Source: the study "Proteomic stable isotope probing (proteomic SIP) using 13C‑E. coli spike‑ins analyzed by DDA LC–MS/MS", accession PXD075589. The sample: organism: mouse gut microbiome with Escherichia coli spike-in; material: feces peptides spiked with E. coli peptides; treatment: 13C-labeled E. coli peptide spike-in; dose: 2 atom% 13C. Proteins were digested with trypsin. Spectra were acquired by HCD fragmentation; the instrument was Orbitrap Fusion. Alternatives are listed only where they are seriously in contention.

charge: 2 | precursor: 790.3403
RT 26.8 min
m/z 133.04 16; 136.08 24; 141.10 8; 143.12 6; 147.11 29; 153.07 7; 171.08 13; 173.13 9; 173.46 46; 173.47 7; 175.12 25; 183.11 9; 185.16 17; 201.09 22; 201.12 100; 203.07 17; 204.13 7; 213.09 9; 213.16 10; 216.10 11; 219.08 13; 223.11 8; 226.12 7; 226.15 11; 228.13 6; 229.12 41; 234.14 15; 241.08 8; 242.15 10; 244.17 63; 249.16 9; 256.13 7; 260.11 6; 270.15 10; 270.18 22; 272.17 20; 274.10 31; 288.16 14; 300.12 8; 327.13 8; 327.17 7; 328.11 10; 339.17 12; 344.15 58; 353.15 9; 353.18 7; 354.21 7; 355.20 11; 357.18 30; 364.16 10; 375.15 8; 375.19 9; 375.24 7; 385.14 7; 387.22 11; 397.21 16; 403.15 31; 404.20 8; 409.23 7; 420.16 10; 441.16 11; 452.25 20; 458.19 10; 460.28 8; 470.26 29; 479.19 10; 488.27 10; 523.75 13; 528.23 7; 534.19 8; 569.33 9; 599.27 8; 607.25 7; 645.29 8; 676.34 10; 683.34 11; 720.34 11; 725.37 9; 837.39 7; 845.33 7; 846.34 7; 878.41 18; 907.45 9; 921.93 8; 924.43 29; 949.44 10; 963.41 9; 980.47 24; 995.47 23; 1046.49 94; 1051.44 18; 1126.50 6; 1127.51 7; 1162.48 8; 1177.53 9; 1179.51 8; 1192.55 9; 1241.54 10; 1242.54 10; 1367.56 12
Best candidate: SDAEMPASALQDGC(+57.02)K
Chance of being right: 0.99
Chemical formula: C62H102N18O26S2; Monoisotopic mass: 1578.6654 Da; Error: +0.4 ppm; Backbone bonds with an ion: 11 of 14; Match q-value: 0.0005; Neutral mass: 1578.666 Da; Residues the ladder does not order: S1-D2, S8-A9, G13-C14
Explained peaks:
mz,ion
133.04,immonium C(cam)
147.11,y1
203.07,b2
256.13,int(PAS)
274.10,b3
327.17,int(PASA)
357.18,int(LQD)
364.16,y3
375.15,a4
385.14,b4-H2O
403.15,b4
479.19,y4
523.75,y10 2+
534.19,b5
607.25,y5
720.34,y6
878.41,y8
949.44,y9
1046.49,y10
1177.53,y11